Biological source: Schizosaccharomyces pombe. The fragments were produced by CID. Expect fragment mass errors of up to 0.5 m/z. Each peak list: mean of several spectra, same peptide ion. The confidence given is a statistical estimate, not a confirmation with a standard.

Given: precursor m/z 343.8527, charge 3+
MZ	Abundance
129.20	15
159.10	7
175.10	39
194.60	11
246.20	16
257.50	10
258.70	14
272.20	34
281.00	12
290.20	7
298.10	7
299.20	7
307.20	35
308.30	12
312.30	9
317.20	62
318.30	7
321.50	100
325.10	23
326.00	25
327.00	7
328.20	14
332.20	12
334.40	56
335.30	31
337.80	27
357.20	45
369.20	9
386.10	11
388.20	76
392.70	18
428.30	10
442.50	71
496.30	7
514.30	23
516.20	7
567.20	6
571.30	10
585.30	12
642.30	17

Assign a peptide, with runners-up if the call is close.
KAGEGAGAAAAR [0.99]

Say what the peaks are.
175.10: y1, 246.20: y2, 317.20: y3, 159.10: y3^2+, 388.20: y4, 194.60: y4^2+, 516.20: y6, 258.70: y6^2+, 129.20: b3^2+, 386.10: b4, 514.30: b6, 257.50: b6^2+, 571.30: b7, 642.30: b8, 321.50: b8^2+, 357.20: b9^2+, 392.70: b10^2+, 428.30: b11^2+, 369.20: b4-NH3, 496.30: b6-H2O, 337.80: parent-H2O^3+

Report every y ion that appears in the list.
y1, y2, y3, y4 and y6.